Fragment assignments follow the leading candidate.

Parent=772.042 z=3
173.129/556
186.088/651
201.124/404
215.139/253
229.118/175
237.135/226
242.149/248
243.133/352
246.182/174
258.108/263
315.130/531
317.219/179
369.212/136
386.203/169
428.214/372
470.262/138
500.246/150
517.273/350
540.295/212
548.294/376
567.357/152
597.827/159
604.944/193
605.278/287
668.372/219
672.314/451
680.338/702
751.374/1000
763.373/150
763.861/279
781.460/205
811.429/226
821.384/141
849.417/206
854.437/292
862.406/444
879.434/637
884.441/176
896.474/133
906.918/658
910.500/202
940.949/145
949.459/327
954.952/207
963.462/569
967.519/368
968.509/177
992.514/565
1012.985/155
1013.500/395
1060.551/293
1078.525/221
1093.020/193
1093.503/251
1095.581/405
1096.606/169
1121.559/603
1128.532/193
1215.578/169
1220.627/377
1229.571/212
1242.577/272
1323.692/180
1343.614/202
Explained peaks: 237.135 b2, 1078.525 b10, 1215.578 b11, 821.384 b15++, 906.918 b17++, 963.462 b18++, 258.108 y3-H2O, 954.952 b18-NH3++
Candidate peptides: {"VHDNGDVELVHPSQNNGLLEGA": 0.90}
PTMs: none; Chemical formula: C97H152N30O36; Explained intensity: 13%; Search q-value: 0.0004; From protein: Flavin-containing monooxygenase (A0A7M7ITC8); Protein positions: 500-521; Protein's organism: Nasonia vitripennis; Neutral mass: 2313.104 Da; Order taken from the database: V1-H2, D3-V10, P12-N15, N16-G17, L19-A22
Likely interfering peptide: NAEIKPSNLQVELQAYNQQK [z=3] - 186.088 b2, 315.130 b3, 428.214 b4, 517.273 y4, 680.338 y5, 751.374 y6, 854.437 b8, 879.434 y7, 967.519 b9, 992.514 y8, 1095.581 b10, 1121.559 y9, 1220.627 y10, 1323.692 b12

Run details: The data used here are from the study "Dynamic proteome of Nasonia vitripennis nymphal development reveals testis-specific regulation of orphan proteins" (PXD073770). Sampled organism(s): Nasonia vitripennis. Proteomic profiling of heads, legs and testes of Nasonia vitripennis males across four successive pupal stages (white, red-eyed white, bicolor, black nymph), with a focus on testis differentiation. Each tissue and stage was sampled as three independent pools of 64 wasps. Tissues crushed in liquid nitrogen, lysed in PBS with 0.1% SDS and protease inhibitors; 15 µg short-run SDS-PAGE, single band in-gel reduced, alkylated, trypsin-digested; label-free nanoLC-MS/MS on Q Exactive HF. The enzyme used for digestion was trypsin. Instrument: Q Exactive HF.